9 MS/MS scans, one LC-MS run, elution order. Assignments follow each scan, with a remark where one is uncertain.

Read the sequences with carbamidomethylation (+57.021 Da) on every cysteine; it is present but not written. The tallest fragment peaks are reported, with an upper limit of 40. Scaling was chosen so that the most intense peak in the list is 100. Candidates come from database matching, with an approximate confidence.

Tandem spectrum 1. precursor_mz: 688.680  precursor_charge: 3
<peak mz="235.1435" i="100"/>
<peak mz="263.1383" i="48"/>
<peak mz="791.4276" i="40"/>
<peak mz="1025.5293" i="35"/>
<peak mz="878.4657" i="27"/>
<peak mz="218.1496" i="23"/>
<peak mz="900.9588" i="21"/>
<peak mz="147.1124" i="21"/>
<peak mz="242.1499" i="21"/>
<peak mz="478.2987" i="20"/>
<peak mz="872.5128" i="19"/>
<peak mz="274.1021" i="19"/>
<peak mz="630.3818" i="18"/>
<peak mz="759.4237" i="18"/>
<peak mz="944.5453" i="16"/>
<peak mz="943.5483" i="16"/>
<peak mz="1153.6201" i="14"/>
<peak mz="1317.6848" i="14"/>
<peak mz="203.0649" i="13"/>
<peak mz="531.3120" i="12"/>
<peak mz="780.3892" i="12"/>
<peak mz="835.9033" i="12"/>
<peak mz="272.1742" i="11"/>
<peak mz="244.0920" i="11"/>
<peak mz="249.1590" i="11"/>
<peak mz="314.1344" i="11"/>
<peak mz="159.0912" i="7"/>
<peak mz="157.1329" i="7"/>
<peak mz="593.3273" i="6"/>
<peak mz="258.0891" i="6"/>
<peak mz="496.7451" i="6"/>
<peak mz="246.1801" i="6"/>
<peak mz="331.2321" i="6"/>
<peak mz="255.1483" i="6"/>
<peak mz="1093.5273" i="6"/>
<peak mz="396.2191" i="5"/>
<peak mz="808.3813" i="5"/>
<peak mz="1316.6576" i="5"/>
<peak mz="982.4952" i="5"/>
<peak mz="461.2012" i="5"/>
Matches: {"VYLQNEYKFSPTDFLAK isolated at M+1": "75%", "VYLQ[Deamidated]NEYKFSPTDFLAK": "15%"}
Source protein: Leucine-rich PPR motif-containing protein, mitochondrial (LRPPRC, P42704)
Location: 171-187
What each peak is (best match): 147.11 is y1; 218.15 is y2; 235.14 is a2; 242.15 is internal LQ; 244.09 is internal NE; 263.14 is b2; 314.13 is internal PTD; 331.23 is y3; 396.22 is y7++; 461.20 is internal PTDF; 478.30 is y4; 593.33 is y5; 780.39 is y13++; 791.43 is y7; 835.90 is y14-NH3++; 878.47 is y8; 900.96 is y15++; 982.50 is y16++; 1025.53 is y9; 1153.62 is y10

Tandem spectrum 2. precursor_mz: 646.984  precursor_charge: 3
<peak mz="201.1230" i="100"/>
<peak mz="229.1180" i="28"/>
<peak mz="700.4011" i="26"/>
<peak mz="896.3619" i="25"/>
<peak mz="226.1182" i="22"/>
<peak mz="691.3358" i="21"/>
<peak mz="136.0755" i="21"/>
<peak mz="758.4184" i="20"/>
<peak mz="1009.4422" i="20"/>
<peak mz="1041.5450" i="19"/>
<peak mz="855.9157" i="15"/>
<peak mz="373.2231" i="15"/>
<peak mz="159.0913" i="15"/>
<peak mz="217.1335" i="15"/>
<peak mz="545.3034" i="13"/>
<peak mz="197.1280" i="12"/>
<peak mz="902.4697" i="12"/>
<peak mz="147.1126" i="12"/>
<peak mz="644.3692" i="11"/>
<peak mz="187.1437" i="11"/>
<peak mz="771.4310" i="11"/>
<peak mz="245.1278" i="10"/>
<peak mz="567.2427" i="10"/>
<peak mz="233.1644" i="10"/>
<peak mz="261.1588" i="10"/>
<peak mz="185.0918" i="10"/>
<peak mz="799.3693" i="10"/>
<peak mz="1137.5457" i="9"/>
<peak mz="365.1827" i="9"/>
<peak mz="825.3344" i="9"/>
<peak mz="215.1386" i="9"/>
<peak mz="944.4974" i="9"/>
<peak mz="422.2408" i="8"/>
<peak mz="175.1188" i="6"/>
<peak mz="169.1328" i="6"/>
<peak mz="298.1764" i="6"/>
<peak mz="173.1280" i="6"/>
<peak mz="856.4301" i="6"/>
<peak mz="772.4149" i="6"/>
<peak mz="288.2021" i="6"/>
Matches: {"DIITDPFKLAEESDSMK": "99%"}
Source protein: Arsenite methyltransferase (AS3MT, Q9HBK9)
Location: 341-357
What each peak is: 147.11 is y1; 201.12 is a2; 217.13 is internal PF-CO; 229.12 is b2; 245.13 is internal PF; 365.18 is y3; 373.22 is internal PFK; 567.24 is y5; 691.34 is y12++; 799.37 is y14++; 825.33 is y7; 855.92 is y15++; 896.36 is y8; 1009.44 is y9; 1137.55 is y10
Probably mixed in: LTYPQPVTPWNVQELR, charge 3, m/z 647.68; its peaks: 175.12 is y1; 215.14 is b2; 288.20 is y2; 545.30 is y4; 644.37 is y5; 758.42 is y6; 944.50 is y7; 1041.55 is y8

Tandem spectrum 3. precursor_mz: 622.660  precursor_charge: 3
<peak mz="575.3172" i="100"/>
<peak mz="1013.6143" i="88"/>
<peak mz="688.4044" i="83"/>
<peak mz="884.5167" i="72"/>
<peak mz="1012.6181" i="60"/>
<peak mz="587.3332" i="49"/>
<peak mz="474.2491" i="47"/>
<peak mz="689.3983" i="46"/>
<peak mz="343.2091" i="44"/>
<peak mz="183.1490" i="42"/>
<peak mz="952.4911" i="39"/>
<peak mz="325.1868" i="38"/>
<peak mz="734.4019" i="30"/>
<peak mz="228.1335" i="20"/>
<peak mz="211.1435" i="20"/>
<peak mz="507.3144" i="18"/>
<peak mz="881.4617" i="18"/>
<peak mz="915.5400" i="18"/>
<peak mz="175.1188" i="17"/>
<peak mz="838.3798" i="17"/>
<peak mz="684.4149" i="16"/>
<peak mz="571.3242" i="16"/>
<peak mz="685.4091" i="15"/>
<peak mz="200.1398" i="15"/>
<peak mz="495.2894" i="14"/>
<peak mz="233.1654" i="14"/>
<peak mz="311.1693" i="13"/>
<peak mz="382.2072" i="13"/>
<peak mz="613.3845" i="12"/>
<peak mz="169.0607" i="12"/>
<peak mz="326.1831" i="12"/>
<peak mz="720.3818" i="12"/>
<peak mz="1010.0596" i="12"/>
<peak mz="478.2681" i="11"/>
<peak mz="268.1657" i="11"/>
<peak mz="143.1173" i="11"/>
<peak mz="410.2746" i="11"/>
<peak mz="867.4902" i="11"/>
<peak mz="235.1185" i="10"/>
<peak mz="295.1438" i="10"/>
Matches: {"VNGSEQTVVAFFIMPAR": "90%"}
Source protein: Glycogen [starch] synthase, muscle (GYS1, P13807)
Location: 355-371
What each peak is: 175.12 is y1; 326.18 is y3-NH3; 343.21 is y3; 474.25 is y4; 587.33 is y5; 734.40 is y6; 881.46 is y7

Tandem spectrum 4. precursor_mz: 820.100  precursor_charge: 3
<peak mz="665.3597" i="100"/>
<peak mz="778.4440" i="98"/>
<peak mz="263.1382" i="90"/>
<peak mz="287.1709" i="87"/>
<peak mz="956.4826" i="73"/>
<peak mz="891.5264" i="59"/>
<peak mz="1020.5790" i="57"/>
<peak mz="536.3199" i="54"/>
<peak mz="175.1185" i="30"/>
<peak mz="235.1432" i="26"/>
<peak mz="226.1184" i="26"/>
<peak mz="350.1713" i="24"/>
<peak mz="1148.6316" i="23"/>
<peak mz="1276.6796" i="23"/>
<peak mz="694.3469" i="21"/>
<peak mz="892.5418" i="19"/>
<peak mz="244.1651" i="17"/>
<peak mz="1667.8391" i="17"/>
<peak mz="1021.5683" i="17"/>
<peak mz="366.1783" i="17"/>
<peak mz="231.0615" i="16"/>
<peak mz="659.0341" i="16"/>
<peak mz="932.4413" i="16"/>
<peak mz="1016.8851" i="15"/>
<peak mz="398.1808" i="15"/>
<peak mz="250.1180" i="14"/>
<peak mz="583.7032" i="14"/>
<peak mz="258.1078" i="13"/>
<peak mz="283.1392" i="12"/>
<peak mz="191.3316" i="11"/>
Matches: {"VYSLQHLDPQGAQELLEFTIR isolated at M+1": "90%"}
Source protein: Integrator complex subunit 4 (INTS4, Q96HW7)
Location: 621-641
What each peak is: 175.12 is y1; 226.12 is internal PQ; 235.14 is a2; 258.11 is internal QE; 263.14 is b2; 283.14 is internal PQG; 350.17 is b3; 366.18 is internal HLD; 536.32 is y4; 665.36 is y5; 778.44 is y6; 891.53 is y7; 956.48 is b8; 1020.58 is y8; 1148.63 is y9; 1276.68 is y11

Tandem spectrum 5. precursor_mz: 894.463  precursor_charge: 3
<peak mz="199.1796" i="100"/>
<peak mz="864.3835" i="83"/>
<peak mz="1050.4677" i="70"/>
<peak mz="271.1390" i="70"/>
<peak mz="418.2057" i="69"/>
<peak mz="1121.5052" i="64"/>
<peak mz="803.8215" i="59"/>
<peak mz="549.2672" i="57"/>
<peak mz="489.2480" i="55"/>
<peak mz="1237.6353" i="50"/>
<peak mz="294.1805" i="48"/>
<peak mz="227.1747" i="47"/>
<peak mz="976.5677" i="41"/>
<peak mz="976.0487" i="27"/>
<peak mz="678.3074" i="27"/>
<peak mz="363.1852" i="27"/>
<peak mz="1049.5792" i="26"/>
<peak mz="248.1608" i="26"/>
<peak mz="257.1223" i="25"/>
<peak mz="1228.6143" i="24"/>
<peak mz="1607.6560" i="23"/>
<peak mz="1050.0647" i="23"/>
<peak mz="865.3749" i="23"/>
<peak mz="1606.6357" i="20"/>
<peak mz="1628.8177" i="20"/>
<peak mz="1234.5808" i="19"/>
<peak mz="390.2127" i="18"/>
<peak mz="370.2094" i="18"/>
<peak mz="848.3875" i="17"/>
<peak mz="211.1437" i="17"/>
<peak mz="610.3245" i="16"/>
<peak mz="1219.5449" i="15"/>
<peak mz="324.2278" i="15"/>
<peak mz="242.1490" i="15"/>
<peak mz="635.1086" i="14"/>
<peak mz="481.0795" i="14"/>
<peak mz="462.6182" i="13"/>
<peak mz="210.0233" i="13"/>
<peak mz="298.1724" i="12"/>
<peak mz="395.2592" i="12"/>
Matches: {"LLSSPRPNPTSSPLLAWWEWDTK": "90%"}
Source protein: Lysine-specific demethylase 5C (KDM5C, P41229)
Location: 1219-1241
What each peak is: 199.18 is a2; 211.14 is internal PL; 227.17 is b2; 248.16 is y2; 324.23 is internal PLL; 363.19 is y3; 549.27 is y4; 610.32 is b12-H2O++; 678.31 is y5; 864.38 is y6; 1050.47 is y7; 1121.51 is y8; 1234.58 is y9; 1237.64 is b12

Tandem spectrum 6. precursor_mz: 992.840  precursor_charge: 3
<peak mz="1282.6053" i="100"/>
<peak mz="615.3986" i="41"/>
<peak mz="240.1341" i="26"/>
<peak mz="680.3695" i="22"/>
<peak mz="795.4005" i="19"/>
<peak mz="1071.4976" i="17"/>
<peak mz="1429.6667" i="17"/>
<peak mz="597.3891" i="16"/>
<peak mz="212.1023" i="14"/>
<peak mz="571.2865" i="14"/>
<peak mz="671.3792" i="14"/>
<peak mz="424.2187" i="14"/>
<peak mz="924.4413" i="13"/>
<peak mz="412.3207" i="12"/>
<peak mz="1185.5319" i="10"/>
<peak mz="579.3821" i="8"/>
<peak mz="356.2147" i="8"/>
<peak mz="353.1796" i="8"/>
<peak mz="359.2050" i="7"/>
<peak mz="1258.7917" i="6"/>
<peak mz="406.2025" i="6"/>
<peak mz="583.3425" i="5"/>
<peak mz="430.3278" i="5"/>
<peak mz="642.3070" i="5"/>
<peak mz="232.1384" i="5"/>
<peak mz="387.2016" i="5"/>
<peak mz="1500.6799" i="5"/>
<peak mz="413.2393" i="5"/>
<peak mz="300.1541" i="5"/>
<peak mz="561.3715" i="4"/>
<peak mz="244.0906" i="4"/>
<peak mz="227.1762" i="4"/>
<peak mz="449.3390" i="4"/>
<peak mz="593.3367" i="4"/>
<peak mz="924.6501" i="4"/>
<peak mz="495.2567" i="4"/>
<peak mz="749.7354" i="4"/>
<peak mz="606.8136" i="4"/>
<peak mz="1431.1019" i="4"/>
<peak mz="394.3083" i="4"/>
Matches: {"ILEAVGLQDIAPSPAAFPNFEDSTLFGR isolated at M+1": "50%", "ILEAVGLQ[Deamidated]DIAPSPAAFPNFEDSTLFGR": "40%"}
Source protein: SURP and G-patch domain-containing protein 2 (SUGP2, Q8IX01)
Location: 498-525
What each peak is (best match): 212.10 is internal PN; 227.18 is b2; 232.14 is y2; 240.13 is internal PAA; 244.09 is internal QD; 300.15 is internal EAV; 353.18 is internal APSP; 356.21 is b3; 387.20 is internal PAAF; 413.24 is internal LEAV; 424.22 is internal PSPAA; 571.29 is internal PSPAAF; 583.34 is b6; 593.34 is y5; 680.37 is y6; 795.40 is y7; 924.44 is y8; 1071.50 is y9; 1185.53 is y10; 1282.61 is y11; 1429.67 is y12; 1500.68 is y13

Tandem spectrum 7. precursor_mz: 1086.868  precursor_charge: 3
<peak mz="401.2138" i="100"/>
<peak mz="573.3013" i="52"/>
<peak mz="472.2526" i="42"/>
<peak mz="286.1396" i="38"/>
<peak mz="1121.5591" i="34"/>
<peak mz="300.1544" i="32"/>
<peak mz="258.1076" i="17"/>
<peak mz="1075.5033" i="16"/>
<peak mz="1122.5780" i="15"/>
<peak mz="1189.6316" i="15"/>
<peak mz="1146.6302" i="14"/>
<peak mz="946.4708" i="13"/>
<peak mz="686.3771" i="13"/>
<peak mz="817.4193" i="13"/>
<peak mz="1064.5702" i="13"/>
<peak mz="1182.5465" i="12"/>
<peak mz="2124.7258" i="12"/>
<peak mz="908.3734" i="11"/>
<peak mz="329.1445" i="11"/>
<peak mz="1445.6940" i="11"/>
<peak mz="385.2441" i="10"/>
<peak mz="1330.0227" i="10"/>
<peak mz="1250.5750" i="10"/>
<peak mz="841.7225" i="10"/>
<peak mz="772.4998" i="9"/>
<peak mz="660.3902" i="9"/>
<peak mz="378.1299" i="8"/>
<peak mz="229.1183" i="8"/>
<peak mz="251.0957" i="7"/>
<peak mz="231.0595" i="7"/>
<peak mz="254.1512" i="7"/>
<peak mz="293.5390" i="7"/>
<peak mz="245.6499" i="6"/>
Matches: {"VEAIIASMQATGAEEAQLQEIEEMITAPER": "90%"}
Source protein: DNA-directed RNA polymerase III subunit RPC3 (POLR3C, Q9BUI4)
Location: 467-496
What each peak is: 229.12 is b2; 258.11 is internal QE; 300.15 is b3; 329.14 is internal EAQ; 385.24 is internal IIAS; 401.21 is y3; 472.25 is y4; 573.30 is y5; 686.38 is y6; 817.42 is y7; 946.47 is y8; 1075.50 is y9; 1445.69 is y12

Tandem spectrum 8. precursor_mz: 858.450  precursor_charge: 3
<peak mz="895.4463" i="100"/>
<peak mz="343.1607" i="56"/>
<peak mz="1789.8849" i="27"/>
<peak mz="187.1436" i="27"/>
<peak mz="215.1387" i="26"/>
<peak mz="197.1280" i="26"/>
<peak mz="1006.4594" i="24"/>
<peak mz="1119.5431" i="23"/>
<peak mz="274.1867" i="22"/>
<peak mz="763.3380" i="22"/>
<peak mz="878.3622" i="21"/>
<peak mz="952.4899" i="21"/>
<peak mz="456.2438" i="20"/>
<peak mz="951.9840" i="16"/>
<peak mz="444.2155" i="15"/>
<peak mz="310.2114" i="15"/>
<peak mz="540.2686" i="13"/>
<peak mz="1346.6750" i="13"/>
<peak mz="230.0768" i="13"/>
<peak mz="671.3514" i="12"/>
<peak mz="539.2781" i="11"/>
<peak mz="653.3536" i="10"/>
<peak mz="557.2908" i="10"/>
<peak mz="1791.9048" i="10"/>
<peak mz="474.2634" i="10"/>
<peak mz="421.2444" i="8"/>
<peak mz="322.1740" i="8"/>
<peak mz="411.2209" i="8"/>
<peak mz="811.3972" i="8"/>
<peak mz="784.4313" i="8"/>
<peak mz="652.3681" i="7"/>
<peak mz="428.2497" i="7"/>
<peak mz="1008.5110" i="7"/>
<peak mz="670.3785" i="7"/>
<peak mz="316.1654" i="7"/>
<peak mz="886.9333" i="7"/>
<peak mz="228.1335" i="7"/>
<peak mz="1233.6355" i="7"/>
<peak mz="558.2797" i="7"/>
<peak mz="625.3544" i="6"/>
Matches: {"ITLNDLIPAFQNLLKDCEAEVR isolated at M+1": "85%", "ITLN[Deamidated]DLIPAFQNLLKDCEAEVR": "5%"}
Source protein: Serine/threonine-protein phosphatase 2A 65 kDa regulatory subunit A beta isoform (PPP2R1B, P30154)
Location: 290-311
What each peak is (best match): 187.14 is a2; 197.13 is b2-H2O; 215.14 is b2; 228.13 is internal LN; 230.08 is internal ND; 274.19 is y2; 310.21 is b3-H2O; 316.17 is internal PAF; 343.16 is internal LND; 456.24 is internal LNDL; 474.26 is y4; 539.28 is b5-H2O; 540.27 is b5-NH3; 557.29 is b5; 652.37 is b6-H2O; 653.35 is b6-NH3; 670.38 is b6; 671.35 is internal PAFQNL; 763.34 is y6; 811.40 is y13++; 878.36 is y7; 886.93 is y15-NH3++; 895.45 is y15++; 951.98 is y16++; 952.49 is y16++ isotope; 1006.46 is y8; 1119.54 is y9; 1346.68 is y11; 1789.88 is y15

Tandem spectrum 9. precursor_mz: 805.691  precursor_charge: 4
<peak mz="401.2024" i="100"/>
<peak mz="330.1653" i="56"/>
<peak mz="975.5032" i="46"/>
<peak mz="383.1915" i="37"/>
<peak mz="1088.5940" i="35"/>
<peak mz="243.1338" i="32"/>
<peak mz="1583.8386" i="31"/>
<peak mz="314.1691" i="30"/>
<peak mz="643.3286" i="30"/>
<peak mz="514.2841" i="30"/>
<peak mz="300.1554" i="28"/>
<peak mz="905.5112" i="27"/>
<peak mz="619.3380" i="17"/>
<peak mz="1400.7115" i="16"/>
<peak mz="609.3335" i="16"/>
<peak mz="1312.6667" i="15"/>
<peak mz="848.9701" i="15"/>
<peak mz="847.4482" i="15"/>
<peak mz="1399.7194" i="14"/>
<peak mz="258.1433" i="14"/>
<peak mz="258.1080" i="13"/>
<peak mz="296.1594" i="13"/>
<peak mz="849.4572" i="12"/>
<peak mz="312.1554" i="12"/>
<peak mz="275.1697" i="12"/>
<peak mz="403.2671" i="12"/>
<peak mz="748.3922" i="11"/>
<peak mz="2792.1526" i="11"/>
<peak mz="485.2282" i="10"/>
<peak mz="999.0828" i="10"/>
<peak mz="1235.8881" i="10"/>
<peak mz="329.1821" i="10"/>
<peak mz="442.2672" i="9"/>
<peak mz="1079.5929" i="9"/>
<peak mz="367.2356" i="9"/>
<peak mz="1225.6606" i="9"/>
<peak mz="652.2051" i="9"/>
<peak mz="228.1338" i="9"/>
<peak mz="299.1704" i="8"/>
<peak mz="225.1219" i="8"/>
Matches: {"SLEAIELGLGEAQVILALSSHLGAVESEKQK": "99%"}
Source protein: Kinesin light chain 2 (KLC2, Q9H0B6)
Location: 64-94
What each peak is: 225.12 is internal LE-H2O; 228.13 is internal QV; 243.13 is internal LE; 258.11 is internal GEA; 258.14 is y2-NH3; 275.17 is y2; 296.16 is internal LEA-H2O; 299.17 is internal AQV; 300.16 is internal ELG; 312.16 is b3-H2O; 314.17 is internal LEA; 330.17 is b3; 383.19 is b4-H2O; 401.20 is b4; 403.27 is y3; 514.28 is b5; 619.34 is y5; 643.33 is b6; 748.39 is y6; 847.45 is y7; 848.97 is y16++; 905.51 is y17++; 975.50 is y9; 1088.59 is y10; 1225.66 is y11; 1312.67 is y12; 1399.72 is y13; 1400.71 is b28-NH3++; 1583.84 is y15

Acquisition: Organism: Homo sapiens. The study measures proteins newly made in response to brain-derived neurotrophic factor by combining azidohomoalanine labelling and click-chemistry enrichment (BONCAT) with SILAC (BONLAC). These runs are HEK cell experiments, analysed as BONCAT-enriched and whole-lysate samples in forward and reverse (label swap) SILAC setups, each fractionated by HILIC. Recorded for this sample: material: cultured cells; fraction: HILIC fraction 12. Enzyme: trypsin. Fragmented using HCD.